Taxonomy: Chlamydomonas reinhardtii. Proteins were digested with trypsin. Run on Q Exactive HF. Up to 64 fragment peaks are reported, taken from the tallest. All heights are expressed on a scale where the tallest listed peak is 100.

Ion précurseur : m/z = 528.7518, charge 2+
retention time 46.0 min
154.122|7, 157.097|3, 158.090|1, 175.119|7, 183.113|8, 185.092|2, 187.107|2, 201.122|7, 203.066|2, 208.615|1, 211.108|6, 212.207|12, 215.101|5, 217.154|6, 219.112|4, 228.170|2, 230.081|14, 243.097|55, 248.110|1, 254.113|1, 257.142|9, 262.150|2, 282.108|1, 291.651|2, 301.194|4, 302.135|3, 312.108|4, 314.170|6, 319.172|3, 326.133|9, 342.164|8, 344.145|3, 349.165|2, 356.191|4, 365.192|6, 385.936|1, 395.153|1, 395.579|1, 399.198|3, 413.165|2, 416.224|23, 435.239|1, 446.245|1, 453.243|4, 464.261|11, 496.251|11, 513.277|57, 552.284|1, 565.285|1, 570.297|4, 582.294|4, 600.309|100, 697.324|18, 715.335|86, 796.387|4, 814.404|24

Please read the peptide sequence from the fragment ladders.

With m/z 528.7518 and charge 2+, the precursor has a neutral mass of 1055.489 Da.

y ladder, read from the C-terminal end, beginning with water plus a proton (19.018):
y1 175.119: +156.101 = R
y2 262.150: +87.031 = S
y3 319.172: +57.022 = G
y4 416.224: +97.052 = P
y5 513.277: +97.053 = P
y6 600.309: +87.032 = S
y7 715.335: +115.026 = D
y8 814.404: +99.069 = V
Last y ion to MH+: 242.09 = possibly N + Q (order not shown)

The b ladder begins at 1.007 (a proton) and is read from the N-terminus:
b2 243.097: +242.090 = possibly N + Q (order not shown)
b3 342.164: +99.067 = V

Reading, N- to C-terminus: [242.090 Da]VDSPPGSR (unresolved stretches are given as masses).

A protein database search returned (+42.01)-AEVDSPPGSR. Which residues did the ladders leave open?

242.090 Da is (+42.01)-AE, whose residues add up to 242.090.
Calculated mass 1055.488 Da; observed 1055.489 Da.

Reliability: 0.99
Explained peaks: 175.119 = y1, 262.150 = y2, 319.172 = y3, 416.224 = y4, 513.277 = y5, 257.142 = y5 2+, 600.309 = y6, 715.335 = y7, 814.404 = y8, 243.097 = b2, 342.164 = b3, 158.090 = y1-NH3, 399.198 = y4-NH3, 496.251 = y5-NH3, 582.294 = y6-H2O, 291.651 = y6-H2O 2+, 697.324 = y7-H2O, 349.165 = y7-H2O 2+, 796.387 = y8-H2O, 215.101 = a2, 314.170 = a3, 157.097 = SP-CO internal, 185.092 = SP internal, 203.066 = DS internal, 302.135 = VDS internal, 326.133 = EVD-H2O internal, 344.145 = EVD internal